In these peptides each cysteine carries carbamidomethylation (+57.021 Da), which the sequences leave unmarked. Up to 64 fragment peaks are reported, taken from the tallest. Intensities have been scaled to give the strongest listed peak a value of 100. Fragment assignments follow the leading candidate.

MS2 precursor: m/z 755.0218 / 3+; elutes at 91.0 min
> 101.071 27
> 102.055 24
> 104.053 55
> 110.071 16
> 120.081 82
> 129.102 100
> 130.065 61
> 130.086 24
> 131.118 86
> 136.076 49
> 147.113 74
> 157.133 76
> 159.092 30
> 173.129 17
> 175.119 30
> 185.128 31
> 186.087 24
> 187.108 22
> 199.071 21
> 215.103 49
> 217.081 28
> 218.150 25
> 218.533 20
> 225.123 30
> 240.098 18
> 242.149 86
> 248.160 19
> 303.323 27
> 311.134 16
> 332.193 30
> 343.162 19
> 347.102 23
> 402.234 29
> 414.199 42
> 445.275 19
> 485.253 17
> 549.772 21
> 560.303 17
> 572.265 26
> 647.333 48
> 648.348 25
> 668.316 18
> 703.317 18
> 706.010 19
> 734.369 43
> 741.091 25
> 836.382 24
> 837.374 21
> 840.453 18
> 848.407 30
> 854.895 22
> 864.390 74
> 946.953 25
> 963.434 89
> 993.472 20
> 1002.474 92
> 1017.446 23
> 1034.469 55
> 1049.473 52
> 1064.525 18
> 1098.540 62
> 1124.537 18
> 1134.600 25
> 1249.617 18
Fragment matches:
y1+ +K 147.11
y2+ +A 218.15
y3+ +N 332.19
y4+ +L 445.28
y5+ +D 560.30
y6+ +S 647.33
y7+ +S 734.37
y8+ +N 848.41
y9+ +D 963.43
y10+ +A 1034.47
b2+ +IA 185.13
b4+ +ND 414.20
b8+ 840.45
b9++ +E 485.25
b10+ +E 1098.54
b10++ 549.77
y1-H2O+ 129.10
y1-NH3+ 130.09
y10-NH3+ 1017.45
a2+ 157.13
NDL internal 343.16
Imm-E 102.06
Imm-M 104.05
Candidates:
- IANDLKNAEEMADNSSDLNAK	very high, 99%
PTMs: none; Theoretical neutral mass: 2262.0434 Da; Explained intensity: 41%; Backbone bonds with an ion: 15 of 20; Peptide ends: one end was not made by the enzyme; Order taken from the database: I1-A2, N3-D4, L5-A8

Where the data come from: The sample: organism: microbial mat metagenome (Epsilon- and Gammaproteobacteria); material: filamentous microbial biofilm; setting: shallow-water marine gas vent, about 3 m depth; extract: total protein, Laemmli buffer and urea, in-gel trypsin digest; method: label-free nanoLC-MS/MS, C18, Q Exactive HF, data-dependent acquisition. Digestion enzyme: trypsin.